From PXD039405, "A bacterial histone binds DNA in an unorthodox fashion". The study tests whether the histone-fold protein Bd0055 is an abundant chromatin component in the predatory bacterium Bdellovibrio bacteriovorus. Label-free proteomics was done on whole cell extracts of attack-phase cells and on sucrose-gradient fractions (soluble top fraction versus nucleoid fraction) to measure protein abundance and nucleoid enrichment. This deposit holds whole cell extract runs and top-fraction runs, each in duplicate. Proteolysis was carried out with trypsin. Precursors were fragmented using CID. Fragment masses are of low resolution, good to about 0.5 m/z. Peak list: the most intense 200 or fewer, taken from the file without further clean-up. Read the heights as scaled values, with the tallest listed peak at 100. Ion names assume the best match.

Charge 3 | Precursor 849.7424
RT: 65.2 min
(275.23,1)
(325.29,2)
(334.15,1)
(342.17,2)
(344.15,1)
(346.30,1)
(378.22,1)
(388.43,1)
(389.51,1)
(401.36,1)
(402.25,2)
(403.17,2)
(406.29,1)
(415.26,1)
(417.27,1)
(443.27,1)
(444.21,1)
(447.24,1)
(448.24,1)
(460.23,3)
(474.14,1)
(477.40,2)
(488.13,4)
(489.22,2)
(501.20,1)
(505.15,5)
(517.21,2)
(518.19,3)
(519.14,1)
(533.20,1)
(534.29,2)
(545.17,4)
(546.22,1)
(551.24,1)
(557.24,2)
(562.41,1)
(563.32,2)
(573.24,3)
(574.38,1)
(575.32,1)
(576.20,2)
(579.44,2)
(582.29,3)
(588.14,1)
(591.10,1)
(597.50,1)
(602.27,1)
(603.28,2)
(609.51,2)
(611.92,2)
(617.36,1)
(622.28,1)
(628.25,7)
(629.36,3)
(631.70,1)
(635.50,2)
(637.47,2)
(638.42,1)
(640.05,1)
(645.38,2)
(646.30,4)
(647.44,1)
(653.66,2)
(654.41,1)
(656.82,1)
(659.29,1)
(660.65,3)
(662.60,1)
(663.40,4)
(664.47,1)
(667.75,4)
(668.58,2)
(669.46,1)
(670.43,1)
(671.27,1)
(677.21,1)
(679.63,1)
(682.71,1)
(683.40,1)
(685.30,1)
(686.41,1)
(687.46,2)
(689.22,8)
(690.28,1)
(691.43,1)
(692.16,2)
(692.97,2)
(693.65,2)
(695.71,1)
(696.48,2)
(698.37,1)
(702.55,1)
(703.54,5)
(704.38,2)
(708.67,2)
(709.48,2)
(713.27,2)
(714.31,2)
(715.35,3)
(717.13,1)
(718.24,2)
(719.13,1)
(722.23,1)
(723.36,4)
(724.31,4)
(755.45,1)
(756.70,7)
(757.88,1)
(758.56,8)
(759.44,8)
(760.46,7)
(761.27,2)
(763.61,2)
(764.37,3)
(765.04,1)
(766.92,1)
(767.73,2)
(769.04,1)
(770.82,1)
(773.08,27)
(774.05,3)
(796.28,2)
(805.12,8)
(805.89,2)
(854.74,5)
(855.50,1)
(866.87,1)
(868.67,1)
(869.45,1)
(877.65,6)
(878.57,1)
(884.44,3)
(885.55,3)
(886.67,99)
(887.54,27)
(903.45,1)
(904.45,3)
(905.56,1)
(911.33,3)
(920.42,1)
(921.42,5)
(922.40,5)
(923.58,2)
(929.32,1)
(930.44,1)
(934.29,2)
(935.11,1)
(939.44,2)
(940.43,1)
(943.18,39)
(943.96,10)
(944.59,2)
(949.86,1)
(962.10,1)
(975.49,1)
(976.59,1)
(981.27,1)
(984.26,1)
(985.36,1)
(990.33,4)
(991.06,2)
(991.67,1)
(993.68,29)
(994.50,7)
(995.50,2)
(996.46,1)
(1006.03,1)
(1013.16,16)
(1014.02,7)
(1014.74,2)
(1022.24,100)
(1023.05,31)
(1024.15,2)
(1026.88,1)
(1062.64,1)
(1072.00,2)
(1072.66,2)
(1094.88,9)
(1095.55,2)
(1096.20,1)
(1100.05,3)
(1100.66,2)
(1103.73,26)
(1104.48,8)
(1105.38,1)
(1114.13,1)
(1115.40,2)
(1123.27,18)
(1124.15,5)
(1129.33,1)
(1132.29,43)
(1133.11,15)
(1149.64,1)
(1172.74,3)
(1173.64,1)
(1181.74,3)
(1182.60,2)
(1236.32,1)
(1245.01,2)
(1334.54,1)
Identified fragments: 582.29 (y6), 884.44 (y10), 805.12 (y17++), 886.67 (y18++), 943.18 (y19++), 993.68 (y20++), 1022.24 (y21++), 1103.73 (y22++), 1132.29 (y23++), 1181.74 (y24++), 505.15 (b5), 663.40 (b7), 939.44 (b9), 904.45 (b18++), 723.36 (y8-NH3), 1013.16 (y21-H2O++), 1123.27 (y23-H2O++), 646.30 (b7-NH3), 921.42 (b9-H2O), 1094.88 (y22-H2O++ or y22-NH3++), 647.44 (b7-NH3 isotope), 664.47 (b7 isotope), 940.43 (b9 isotope)
Interpretation: ANVGYGTIYPGAM[Oxidation]SHQSGSAGHLAGK
Probability correct: 99%
Other possibilities: none in contention
Mods: oxidation on M13; Chemical formula: C109H167N33O36S; Precursor mass error: +3.2 ppm; Organism: Bdellovibrio bacteriovorus; Neutral mass: 2546.205 Da